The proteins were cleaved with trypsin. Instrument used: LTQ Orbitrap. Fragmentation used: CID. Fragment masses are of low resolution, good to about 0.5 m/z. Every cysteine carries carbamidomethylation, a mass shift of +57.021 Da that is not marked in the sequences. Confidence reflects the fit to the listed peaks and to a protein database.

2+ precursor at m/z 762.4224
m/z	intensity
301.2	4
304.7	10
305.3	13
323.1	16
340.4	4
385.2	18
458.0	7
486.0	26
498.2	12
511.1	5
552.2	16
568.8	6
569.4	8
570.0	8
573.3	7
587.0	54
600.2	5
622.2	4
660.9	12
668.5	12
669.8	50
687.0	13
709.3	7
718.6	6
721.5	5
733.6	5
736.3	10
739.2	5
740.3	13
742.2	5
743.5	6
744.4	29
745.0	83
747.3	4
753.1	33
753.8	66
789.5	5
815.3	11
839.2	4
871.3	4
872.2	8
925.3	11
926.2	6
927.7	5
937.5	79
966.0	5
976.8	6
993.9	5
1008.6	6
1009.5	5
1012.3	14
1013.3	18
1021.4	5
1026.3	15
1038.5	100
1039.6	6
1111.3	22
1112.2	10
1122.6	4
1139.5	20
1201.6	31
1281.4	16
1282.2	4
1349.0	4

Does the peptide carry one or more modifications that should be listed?
No, there is none to report.

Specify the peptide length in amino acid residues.
14 residues in total.

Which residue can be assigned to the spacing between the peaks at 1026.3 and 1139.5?
The residue mass of leucine or isoleucine (L/I) is 113.1, which matches the gap of 113.2.

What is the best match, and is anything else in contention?
ANHYTPTAGILPLR (high)

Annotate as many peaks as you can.
- 323.1: b3
- 385.2: y3
- 458.0: a4
- 486.0: b4
- 498.2: y4
- 570.0: b5-NH3
- 587.0: b5
- 660.9: y12-H2O^2
- 668.5: y6
- 669.8: y12^2
- 753.8: precursor-H2O^2
- 839.2: b8-NH3
- 937.5: y9
- 1021.4: y10-NH3
- 1026.3: b10
- 1038.5: y10
- 1039.6: y10 M+1
- 1122.6: b11-NH3
- 1139.5: b11
- 1201.6: y11

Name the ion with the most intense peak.
mz=1038.5; ion=y10; description=the last 10 residues (TPTAGILPLR), charge 1+